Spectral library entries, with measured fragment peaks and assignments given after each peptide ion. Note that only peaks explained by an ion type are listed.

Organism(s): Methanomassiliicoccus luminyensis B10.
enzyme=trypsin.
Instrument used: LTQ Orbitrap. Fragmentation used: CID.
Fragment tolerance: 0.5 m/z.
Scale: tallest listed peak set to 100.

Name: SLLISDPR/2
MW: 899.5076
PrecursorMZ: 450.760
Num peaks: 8
175.2 20 y1
272.3 23 y2
427.4 28 b4
441.5 100 precursor-H2O(2+)
474.3 29 y4
587.5 23 y5
629.4 17 b6
700.4 17 y6
Posterior probability: 95%

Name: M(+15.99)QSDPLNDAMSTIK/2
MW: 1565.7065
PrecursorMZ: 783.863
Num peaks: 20
276.2 16 b2
363.3 10 b3
448.2 18 y4
478.2 33 b4
579.4 10 y5
646.3 11 y12(2+)
650.3 10 y6
688.4 9 b6
774.8 22 precursor-H2O(2+)
879.4 18 y8
880.5 6 y8+i
917.3 8 b8
988.3 9 b9
1089.5 100 y10
1090.6 38 y10+i
1119.6 7 b10
1204.5 26 y11
1205.6 13 y11+i
1291.5 45 y12
1292.4 9 y12+i
Posterior probability: 99%